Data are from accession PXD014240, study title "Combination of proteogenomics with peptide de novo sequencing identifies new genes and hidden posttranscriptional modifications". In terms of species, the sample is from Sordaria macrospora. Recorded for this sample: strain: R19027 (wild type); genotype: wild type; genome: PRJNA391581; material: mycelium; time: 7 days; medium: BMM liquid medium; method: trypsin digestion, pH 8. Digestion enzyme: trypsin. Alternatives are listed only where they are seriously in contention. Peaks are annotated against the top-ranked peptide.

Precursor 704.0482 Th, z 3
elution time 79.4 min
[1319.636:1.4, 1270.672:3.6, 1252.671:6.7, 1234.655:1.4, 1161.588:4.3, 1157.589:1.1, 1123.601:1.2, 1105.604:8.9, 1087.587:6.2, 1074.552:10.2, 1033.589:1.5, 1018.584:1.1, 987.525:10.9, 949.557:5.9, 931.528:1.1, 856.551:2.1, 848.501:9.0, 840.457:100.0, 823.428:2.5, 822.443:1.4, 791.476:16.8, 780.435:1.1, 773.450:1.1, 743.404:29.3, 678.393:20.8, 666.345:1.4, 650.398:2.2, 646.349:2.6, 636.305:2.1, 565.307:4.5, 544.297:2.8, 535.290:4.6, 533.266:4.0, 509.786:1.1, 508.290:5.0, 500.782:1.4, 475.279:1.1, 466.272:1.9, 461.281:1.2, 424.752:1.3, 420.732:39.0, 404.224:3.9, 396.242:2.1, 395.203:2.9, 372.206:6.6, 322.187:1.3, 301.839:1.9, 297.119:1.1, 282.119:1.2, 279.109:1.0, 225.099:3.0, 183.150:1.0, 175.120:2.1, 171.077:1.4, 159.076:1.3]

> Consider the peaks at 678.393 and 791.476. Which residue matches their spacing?
Gap: 113.083 | Match: leucine or isoleucine (L/I) | Residue mass: 113.084

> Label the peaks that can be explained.
y1 +R: 175.120
y4 +SAA: 404.224
y5 +E: 533.266
y6 +I: 646.349
y7 +P: 743.404
y7++: 372.206
y8 +P: 840.457
y8++: 420.732
y9 +F: 987.525
y10 +S: 1074.552
y11 +S: 1161.588
b2 +SH: 225.099
b3 +G: 282.119
b4 +L: 395.203
b5 +L: 508.290
b6 +G: 565.307
b7 +L: 678.393
b8 +L: 791.476
b8++: 396.242
b9 +G: 848.501
b9++: 424.752
b10 +T: 949.557
b10++: 475.279
b12 +SS: 1123.601
b13 +F: 1270.672
y8-H2O: 822.443
y8-NH3: 823.428
b10-H2O: 931.528
b10-H2O++: 466.272
b11-H2O++: 509.786
b12-H2O: 1105.604
b13-H2O: 1252.671
b16-H2O++: 780.435
a7: 650.398
internal GT: 159.076

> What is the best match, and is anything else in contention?
SHGLLGLLGTSSFPPIESAAR [0.99]

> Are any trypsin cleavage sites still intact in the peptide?
Zero.

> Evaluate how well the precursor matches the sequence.
Against the calculated m/z of 704.0479, the error is +0.4 ppm.

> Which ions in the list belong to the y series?
y1, y4, y5, y6, y7, y8, y9, y10 and y11.

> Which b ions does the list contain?
b2, b3, b4, b5, b6, b7, b8, b9, b10, b12 and b13.